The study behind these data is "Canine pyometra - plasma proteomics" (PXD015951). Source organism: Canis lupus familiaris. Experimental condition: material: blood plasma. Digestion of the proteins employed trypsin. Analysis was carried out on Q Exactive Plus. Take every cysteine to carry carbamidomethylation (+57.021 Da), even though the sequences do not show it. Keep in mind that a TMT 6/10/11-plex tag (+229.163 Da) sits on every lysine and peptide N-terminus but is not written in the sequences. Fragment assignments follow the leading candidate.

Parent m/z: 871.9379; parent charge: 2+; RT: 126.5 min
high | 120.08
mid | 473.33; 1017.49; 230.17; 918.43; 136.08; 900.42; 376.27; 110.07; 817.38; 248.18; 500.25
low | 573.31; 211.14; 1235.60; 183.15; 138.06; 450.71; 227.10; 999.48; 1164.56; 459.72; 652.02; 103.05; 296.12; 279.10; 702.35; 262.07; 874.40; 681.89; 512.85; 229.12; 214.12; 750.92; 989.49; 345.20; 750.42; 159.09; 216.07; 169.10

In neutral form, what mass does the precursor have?
Taking the proton mass 1.00728 off the m/z and then multiplying by 2 gives 1741.861 Da.

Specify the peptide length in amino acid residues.
13 residues.

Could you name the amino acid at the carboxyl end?
Tyrosine, symbol Y.

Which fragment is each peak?
296.12: y2 +NY, 345.20: b1 +D, 573.31: b3 +LD, 702.35: b4 +E, 817.38: b5 +D, 918.43: b6 +T, 1017.49: b7 +V, 1164.56: b8 +F, 1235.60: b9 +A, 279.10: y2-17, 900.42: b6-18, 999.48: b7-18, 214.12: internal VN, 229.12: internal LD, 120.08: F immonium, 136.08: Y immonium, 230.17: tag ion

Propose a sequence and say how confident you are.
1) DLDEDTVFALVNY	secure, 99%

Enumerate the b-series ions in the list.
b1, b3, b4, b5, b6, b7, b8 and b9.